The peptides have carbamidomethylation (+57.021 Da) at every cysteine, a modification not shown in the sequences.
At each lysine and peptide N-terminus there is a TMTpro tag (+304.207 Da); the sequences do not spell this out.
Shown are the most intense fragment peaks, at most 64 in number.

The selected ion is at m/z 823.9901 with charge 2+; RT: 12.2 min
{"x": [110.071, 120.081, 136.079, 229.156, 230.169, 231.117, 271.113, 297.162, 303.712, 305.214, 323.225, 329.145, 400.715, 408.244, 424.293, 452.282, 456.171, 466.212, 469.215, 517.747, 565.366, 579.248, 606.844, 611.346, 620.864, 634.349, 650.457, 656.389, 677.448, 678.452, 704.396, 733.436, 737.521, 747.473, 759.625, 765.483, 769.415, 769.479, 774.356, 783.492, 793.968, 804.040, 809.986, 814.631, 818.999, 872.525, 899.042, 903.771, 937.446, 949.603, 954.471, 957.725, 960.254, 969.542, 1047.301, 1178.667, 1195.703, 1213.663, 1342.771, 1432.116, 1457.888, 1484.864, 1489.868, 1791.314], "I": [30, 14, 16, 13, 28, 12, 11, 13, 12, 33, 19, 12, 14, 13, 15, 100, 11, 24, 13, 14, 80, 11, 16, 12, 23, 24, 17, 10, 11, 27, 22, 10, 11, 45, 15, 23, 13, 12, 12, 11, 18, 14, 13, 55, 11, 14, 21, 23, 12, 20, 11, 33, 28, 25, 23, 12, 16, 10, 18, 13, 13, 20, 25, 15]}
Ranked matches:
1. FILSLASCK, probability 0.99
Modifications: only the fixed ones
Calculated monoisotopic mass: 1645.9722 Da
Share of listed intensity explained: 35%
Taxon: Homo sapiens
Residues the ladder does not order: C8-K9
Fragment ions: b1 = 452.282, b2 = 565.366, b4-H2O = 747.473, tag ion = 305.214, b3 = 678.452, y6 = 969.542, b4 = 765.483, b6 = 949.603, a3 = 650.457, y8 = 1195.703, a1 = 424.293, imm F = 120.081, y4 = 769.415, b8-H2O = 1178.667, y2 = 611.346

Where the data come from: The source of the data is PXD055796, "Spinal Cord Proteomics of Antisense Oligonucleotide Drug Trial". The sample was taken from Homo sapiens. Conditions of this sample: run type: fraction series; material: spinal cord tissue; extract: high-pH reversed-phase peptide fraction; fraction: 57. For digestion, trypsin was used. Instrument: Orbitrap Astral (fragmentation by HCD).